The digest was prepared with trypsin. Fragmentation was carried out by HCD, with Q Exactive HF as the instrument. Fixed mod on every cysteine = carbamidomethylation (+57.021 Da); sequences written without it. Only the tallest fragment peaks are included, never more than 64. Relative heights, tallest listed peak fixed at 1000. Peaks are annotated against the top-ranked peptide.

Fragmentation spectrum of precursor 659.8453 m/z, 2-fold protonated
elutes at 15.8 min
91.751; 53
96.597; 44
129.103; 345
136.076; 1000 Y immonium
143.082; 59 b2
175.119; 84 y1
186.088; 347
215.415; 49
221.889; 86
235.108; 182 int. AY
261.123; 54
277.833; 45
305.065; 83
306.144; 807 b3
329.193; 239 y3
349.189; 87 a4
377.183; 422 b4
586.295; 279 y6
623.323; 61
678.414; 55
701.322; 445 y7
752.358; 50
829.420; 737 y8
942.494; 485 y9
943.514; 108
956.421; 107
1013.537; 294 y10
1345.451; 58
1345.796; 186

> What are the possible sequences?
AAYAIKDGAEGPR - firm, 99%

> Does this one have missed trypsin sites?
1 in total, after K6.